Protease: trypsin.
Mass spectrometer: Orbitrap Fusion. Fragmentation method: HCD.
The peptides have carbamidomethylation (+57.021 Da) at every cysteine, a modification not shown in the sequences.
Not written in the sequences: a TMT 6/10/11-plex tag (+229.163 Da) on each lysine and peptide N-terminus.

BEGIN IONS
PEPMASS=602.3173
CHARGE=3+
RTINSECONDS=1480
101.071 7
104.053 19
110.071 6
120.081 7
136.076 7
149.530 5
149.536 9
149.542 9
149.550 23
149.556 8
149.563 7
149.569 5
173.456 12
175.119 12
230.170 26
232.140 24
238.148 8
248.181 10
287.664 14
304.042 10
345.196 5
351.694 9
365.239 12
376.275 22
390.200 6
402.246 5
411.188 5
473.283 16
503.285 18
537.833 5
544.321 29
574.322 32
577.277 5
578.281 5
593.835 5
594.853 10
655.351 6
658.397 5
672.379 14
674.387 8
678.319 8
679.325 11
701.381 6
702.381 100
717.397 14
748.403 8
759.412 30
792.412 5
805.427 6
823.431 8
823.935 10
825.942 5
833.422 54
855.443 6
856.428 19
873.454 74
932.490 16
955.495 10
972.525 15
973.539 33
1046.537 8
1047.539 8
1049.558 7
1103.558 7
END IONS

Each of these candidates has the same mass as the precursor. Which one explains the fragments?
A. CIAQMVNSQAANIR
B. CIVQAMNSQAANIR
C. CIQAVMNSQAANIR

A fits best. b and y ions matched: 16 for A, 11 for B and 13 for C.

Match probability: 99%
Assignments: 101.071 is Imm-Q, 104.053 is Imm-M, 175.119 is y1, 230.170 is intact tag, 390.200 is b1, 402.246 is y3, 473.283 is y4, 503.285 is b2, 544.321 is y5, 574.322 is b3, 655.351 is y6-NH3, 672.379 is y6, 674.387 is a4, 702.381 is b4, 759.412 is y7, 805.427 is a5, 833.422 is b5, 855.443 is y8-H2O, 856.428 is y8-NH3, 873.454 is y8, 932.490 is b6, 955.495 is y9-NH3, 972.525 is y9, 1046.537 is b7, 1047.539 is b7 M+1, 1103.558 is y10